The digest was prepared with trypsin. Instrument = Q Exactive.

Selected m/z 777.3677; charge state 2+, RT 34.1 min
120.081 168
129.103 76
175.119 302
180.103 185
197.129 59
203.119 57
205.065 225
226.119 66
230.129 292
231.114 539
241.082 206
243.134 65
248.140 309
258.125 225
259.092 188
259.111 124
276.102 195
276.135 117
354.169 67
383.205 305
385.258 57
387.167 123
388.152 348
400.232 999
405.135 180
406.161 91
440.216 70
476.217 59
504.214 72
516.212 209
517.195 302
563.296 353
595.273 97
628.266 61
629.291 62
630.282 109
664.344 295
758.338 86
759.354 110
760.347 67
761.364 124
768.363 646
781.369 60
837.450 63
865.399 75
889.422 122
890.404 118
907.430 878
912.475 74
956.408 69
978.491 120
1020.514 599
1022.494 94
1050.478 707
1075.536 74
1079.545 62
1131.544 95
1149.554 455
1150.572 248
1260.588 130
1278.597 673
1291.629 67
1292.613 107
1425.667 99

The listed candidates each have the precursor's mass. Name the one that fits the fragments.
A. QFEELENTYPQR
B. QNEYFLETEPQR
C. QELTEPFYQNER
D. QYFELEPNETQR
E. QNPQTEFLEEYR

Option A, QFEELENTYPQR. Series b and y, matched ions: 10 for A, 4 for B, 2 for C, 3 for D and 2 for E.

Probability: 99%
Annotation:
400.232,y3
907.430,y7
1278.597,y10
768.363,parent-H2O++
1020.514,y8
1149.554,y9
563.296,y4
388.152,b3-NH3
248.140,a2
383.205,y3-NH3
175.119,y1
517.195,b4-NH3
664.344,y5
258.125,b2-H2O
516.212,b4-H2O
241.082,internal EE-H2O
259.092,internal EE
120.081,imm F
1260.588,y10-H2O
761.364,y6-NH3
259.111,b2-NH3
387.167,b3-H2O
889.422,y7-H2O
276.135,b2
630.282,b5-NH3
1425.667,y11
1131.544,y9-H2O
406.161,internal FEE
758.338,b6-H2O
226.119,internal PQ
243.134,internal EL
629.291,b5-H2O
476.217,internal NTYP
Probably mixed in: M[+15.9949]GAEVPGDSVGDEFK (2+), giving b2 205.065, b3 276.102, b5 504.214, y5 595.273, y10 1050.478